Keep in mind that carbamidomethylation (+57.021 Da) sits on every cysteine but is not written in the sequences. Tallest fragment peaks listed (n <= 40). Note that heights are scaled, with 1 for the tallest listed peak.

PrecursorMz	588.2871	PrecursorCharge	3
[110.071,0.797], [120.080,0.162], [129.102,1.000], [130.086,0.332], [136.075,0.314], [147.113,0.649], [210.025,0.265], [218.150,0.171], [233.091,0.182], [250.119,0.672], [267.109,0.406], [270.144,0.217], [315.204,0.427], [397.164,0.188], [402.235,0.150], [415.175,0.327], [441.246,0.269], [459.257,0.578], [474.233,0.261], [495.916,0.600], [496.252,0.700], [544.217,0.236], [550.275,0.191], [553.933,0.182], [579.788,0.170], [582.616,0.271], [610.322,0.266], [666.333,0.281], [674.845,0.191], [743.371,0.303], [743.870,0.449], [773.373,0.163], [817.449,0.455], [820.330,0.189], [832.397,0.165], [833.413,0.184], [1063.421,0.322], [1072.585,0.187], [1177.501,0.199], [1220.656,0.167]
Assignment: NYHEFEENLKGSPAK (0.99)
PTMs: none; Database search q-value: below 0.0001; Source protein: Uncharacterized protein (TGME49_266080, S8EZ69); Organism: Toxoplasma gondii; Neutral mass: 1761.839 Da; Stretches of unproven order: F5-E6, E7-N8, L9-K10
What each peak is: 110.071 -> H immonium, 120.080 -> F immonium, 129.102 -> y1-H2O, 130.086 -> y1-NH3, 136.075 -> Y immonium, 147.113 -> y1, 218.150 -> y2, 250.119 -> a2, 267.109 -> internal-HE, 315.204 -> y3, 397.164 -> b3-H2O, 402.235 -> y4, 415.175 -> b3, 441.246 -> y5-H2O, 459.257 -> y5, 495.916 -> y13+++, 496.252 -> y13+++ M+1, 544.217 -> b4, 550.275 -> y14+++, 582.616 -> prec-NH3+++, 610.322 -> y11++, 666.333 -> y12-NH3++, 674.845 -> y12++, 743.371 -> y13++, 743.870 -> y13++ M+1, 820.330 -> b6, 1063.421 -> b8

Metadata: Sample from Toxoplasma gondii ME49. Experimental condition: strain: ME49; extract: in-gel tryptic digest. Protease: trypsin. Mass spectrometer: Orbitrap Eclipse.